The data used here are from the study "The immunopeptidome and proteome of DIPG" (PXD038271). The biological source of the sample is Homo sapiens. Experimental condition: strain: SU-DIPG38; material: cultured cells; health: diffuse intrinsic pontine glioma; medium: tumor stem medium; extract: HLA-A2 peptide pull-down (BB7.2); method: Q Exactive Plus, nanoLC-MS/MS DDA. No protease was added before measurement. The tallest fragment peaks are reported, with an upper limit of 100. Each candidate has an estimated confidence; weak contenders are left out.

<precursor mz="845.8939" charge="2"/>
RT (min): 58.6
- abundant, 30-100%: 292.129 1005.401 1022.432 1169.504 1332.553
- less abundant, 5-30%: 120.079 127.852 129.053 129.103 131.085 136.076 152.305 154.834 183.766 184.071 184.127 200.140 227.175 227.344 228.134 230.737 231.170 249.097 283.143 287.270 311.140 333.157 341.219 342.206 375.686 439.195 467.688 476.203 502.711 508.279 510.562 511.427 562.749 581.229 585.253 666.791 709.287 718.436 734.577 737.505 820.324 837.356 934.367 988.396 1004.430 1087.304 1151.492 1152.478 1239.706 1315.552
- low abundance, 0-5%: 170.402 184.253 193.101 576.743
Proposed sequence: QHDEAQQNAFYQVL - 0.99
Modifications: none | Formula: C74H107N21O25 | Theoretical neutral mass: 1689.7747 Da | Explained intensity: 78% | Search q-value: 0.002 | Organism: Staphylococcus aureus | Measured neutral mass: 1689.773 Da
Peak annotations: 120.079 (immonium F), 136.076 (immonium Y), 200.140 (int QV-CO), 228.134 (int QV), 231.170 (y(2)), 249.097 (b(2)-NH3), 283.143 (int FY-CO), 292.129 (int YQ), 311.140 (int FY), 333.157 (int NAF), 341.219 (y(3)-H2O), 342.206 (y(3)-NH3), 439.195 (int FYQ), 467.688 (b(8)-NH3++), 476.203 (b(8)++), 502.711 (b(9)-H2O++), 576.743 (b(10)-NH3++), 581.229 (b(5)), 585.253 (b(10)++), 666.791 (b(11)++), 709.287 (b(6)), 820.324 (b(7)-NH3), 837.356 (b(7)), 934.367 (b(8)-NH3), 1004.430 (b(9)-H2O), 1005.401 (b(9)-NH3), 1022.432 (b(9)), 1151.492 (b(10)-H2O), 1152.478 (b(10)-NH3), 1169.504 (b(10)), 1315.552 (b(11)-NH3), 1332.553 (b(11))